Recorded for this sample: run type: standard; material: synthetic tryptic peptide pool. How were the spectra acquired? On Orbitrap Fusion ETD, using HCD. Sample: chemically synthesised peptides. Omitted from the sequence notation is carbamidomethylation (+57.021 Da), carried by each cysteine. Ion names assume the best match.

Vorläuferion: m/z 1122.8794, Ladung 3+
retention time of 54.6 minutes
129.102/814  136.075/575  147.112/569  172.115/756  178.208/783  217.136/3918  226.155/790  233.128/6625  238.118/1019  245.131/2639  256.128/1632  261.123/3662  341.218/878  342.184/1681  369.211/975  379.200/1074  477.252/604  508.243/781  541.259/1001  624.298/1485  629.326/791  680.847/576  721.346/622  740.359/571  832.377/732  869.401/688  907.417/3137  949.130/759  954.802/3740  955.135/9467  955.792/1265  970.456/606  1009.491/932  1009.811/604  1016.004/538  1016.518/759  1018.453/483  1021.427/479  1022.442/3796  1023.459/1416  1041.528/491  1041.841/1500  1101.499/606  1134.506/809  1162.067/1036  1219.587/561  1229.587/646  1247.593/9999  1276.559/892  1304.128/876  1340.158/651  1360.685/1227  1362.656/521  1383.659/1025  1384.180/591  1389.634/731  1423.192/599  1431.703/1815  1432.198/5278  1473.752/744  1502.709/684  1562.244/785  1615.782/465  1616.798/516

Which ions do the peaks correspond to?
147.112 y1
379.200 y3
508.243 y4
721.346 y6
907.417 y8
1022.442 y9
1247.593 y11
624.298 y11++
1360.685 y12
680.847 y12++
1473.752 y13
1016.004 y17++
1304.128 y22++
1431.703 y25++
245.131 b2
342.184 b3
129.102 y1-H2O
261.123 y2-NH3
832.377 y7-H2O
1229.587 y11-H2O
1423.192 y25-NH3++
217.136 a2
226.155 int(PK)
238.118 int(PSA-H2O)
256.128 int(PSA)
369.211 int(PSAL)
541.259 int(PSALGD)
629.326 int(PYPSAL)
136.075 immonium Y
1016.518 y17++ isotope
1023.459 y9 isotope
1432.198 y25++ isotope

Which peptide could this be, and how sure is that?
MLPYPSALGDQYWEEILLPKN(deam)GENVETMK
P(correct): 98%
Lower-ranked matches: nothing close

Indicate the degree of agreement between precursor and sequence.
That is an error of -1.1 ppm, since the calculated m/z is 1122.8806.

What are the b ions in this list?
b2 and b3.

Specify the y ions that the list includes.
y1, y3, y4, y6, y8, y9, y11, y12, y13, y17, y22 and y25.